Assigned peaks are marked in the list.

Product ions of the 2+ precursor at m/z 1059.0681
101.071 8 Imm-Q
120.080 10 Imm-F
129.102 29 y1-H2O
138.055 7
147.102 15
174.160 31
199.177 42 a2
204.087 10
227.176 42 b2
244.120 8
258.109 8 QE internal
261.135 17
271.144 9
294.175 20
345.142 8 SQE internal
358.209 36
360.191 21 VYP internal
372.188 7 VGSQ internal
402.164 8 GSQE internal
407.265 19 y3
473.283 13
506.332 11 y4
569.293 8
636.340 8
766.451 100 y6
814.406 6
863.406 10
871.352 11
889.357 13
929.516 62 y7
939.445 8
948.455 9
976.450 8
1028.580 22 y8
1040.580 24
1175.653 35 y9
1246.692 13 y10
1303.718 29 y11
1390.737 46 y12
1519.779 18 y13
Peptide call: LIVGSQESGAFVYPYVIFK (confident, 99%)
Theoretical neutral mass: 2116.1245 Da | Precursor error: -1.3 ppm | Share of listed intensity explained: 67% | Backbone bonds with an ion: 11 of 18 | Observed mass: 2116.122 Da | Residues the ladder does not order: V3-Q6, P14-Y15, I17-K19

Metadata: Digest: trypsin.